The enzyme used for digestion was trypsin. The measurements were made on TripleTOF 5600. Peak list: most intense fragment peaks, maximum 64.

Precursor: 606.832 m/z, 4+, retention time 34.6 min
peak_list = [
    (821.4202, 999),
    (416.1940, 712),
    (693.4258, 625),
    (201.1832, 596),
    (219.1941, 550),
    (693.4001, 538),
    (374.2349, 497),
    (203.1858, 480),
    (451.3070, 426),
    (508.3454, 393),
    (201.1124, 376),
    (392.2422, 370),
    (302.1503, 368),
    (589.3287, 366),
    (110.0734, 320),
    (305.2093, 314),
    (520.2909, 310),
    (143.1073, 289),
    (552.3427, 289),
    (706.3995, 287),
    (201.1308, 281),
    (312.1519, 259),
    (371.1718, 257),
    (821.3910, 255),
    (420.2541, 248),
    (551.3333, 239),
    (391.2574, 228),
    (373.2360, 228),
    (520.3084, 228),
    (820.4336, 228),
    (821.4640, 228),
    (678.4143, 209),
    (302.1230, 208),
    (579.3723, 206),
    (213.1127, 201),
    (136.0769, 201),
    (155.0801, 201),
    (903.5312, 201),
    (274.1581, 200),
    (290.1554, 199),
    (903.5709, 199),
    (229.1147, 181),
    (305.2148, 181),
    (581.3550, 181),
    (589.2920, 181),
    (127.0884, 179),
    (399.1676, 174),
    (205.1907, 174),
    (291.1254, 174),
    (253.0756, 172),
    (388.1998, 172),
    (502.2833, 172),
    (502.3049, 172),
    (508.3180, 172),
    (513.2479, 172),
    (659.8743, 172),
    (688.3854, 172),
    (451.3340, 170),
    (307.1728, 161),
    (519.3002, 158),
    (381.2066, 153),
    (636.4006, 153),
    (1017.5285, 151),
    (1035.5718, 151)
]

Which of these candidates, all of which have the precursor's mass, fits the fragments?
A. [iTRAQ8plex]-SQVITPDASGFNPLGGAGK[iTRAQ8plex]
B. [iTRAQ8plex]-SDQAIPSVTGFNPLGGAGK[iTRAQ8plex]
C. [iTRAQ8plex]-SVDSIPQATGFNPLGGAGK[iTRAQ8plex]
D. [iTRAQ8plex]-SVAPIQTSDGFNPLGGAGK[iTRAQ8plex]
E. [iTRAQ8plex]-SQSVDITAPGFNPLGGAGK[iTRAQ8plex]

The peptide is [iTRAQ8plex]-SQSVDITAPGFNPLGGAGK[iTRAQ8plex] (E). Matched b and y fragment ions: 7 for A, 6 for B, 6 for C, 6 for D and 11 for E.

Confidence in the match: almost certain, 99%
Explained peaks: b_5 821.4202, int. PGFN 416.1940, y_5 693.4258, y_2 508.3454, b_1 392.2422, int. PGF 302.1503, b_3-H2O 589.3287, b_4 706.3995, b_2 520.3084, a_4 678.4143, y_3 579.3723, y_7 903.5709, whole tag 305.2148, b_2-H2O 502.2833, int. PGFNP 513.2479, y_11++ 659.8743, b_4-H2O 688.3854, y_4 636.4006, b_7 1035.5718